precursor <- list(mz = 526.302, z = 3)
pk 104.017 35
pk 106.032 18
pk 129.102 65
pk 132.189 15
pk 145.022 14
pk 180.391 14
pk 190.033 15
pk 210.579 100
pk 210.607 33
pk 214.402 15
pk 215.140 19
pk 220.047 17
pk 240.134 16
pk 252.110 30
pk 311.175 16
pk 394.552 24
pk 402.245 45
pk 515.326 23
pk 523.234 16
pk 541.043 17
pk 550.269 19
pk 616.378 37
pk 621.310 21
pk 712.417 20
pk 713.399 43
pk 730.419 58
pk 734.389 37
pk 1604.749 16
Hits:
* INHNIAALNTLNRL: 90%
Mods: none; Chemical formula: C68H117N23O20; Theoretical neutral mass: 1575.8845 Da; Intensity explained: 33%; Protein: Flagellin (hag, P02968); Protein positions: 3-16; Peptide ends: one end was not made by the enzyme; Order not fixed by the main ion series: I1-A7, N12-L14
Peak identities:
pk 104.017 35 = ?
pk 106.032 18 = ?
pk 129.102 65 = ?
pk 132.189 15 = ?
pk 145.022 14 = ?
pk 180.391 14 = ?
pk 190.033 15 = ?
pk 210.579 100 = ?
pk 210.607 33 = ?
pk 214.402 15 = ?
pk 215.140 19 = ?
pk 220.047 17 = ?
pk 240.134 16 = ?
pk 252.110 30 = ?
pk 311.175 16 = ?
pk 394.552 24 = ?
pk 402.245 45 = y3
pk 515.326 23 = y4
pk 523.234 16 = ?
pk 541.043 17 = ?
pk 550.269 19 = ?
pk 616.378 37 = y5
pk 621.310 21 = ?
pk 712.417 20 = y6-H2O
pk 713.399 43 = y6-NH3
pk 730.419 58 = y6
pk 734.389 37 = b7
pk 1604.749 16 = ?

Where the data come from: organism=Bacillus subtilis subsp. subtilis str. 168. Sample conditions: strain: 168. Protein digestion was performed with trypsin. These spectra were measured on Q Exactive.